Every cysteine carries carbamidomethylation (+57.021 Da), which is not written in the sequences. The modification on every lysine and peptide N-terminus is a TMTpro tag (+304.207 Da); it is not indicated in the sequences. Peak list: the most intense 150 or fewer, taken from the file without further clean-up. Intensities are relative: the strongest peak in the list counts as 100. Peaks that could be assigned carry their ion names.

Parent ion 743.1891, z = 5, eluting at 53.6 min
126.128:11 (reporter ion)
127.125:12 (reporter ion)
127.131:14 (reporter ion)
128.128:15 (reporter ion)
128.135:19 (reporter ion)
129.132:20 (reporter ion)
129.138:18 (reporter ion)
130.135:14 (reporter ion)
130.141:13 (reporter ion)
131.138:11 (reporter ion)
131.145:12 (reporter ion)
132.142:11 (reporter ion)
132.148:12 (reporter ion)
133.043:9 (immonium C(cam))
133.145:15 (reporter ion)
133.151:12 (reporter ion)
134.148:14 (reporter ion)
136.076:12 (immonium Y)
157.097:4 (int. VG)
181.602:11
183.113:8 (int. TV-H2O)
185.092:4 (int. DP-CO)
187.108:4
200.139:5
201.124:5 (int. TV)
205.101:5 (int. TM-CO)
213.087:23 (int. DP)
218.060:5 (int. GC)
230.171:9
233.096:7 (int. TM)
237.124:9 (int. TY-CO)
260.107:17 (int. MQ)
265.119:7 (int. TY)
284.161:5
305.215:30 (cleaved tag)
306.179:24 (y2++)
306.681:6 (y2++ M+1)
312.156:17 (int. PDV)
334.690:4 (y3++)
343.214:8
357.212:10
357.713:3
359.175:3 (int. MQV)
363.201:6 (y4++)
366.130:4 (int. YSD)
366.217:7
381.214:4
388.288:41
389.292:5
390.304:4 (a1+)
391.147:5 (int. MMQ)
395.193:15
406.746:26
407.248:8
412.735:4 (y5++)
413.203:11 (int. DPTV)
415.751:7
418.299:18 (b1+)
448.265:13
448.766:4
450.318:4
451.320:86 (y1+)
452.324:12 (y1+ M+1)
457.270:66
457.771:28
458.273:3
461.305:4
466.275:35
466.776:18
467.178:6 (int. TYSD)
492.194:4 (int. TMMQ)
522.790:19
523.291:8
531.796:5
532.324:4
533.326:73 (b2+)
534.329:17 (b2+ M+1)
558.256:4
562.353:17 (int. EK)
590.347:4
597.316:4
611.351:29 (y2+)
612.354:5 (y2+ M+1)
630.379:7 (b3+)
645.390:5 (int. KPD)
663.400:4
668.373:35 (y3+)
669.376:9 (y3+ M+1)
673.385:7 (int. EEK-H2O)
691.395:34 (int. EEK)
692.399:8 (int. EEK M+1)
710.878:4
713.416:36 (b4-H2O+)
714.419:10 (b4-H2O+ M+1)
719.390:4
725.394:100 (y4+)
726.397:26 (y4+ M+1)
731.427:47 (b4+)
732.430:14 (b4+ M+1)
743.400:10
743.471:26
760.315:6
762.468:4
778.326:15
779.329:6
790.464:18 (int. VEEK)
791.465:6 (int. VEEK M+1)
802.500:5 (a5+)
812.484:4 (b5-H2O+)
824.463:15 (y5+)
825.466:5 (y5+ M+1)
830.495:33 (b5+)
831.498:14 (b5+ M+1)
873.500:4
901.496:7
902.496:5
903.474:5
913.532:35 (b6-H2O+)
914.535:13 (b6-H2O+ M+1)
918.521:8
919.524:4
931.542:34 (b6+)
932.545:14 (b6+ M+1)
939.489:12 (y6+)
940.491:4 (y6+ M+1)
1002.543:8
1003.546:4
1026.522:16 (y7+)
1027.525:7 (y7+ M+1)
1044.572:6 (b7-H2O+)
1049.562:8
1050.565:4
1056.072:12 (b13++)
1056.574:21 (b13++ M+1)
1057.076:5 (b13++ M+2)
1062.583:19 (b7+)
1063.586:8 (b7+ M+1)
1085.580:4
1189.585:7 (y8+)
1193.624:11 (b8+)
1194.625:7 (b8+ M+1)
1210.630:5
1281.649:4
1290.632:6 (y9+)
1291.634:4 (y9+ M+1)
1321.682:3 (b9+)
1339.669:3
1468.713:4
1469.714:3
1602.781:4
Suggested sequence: IDPTVTMMQVEEKPDVTYSDVGGCK
Posterior probability: 99%
Modified residues: only the fixed ones
Elemental formula: C142[13C]21H266N32[15N]6O52S3
Mass error: +1.7 ppm
Intensity explained: 72%
Cleavages seen: 19 of 24
Taxon: Mus musculus
Residues the ladder does not order: V10-K13, P14-V16

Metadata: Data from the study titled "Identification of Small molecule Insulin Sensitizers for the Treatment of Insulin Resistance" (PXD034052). Sample origin: Mus musculus. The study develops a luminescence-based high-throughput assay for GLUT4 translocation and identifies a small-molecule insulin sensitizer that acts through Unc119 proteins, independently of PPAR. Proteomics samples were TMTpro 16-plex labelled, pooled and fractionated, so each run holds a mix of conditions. Experimental condition: multiplex: pooled TMTpro-16plex channels of mixed experimental conditions. Proteins were subjected to digestion with trypsin. How were the spectra acquired? On Orbitrap Eclipse, using HCD.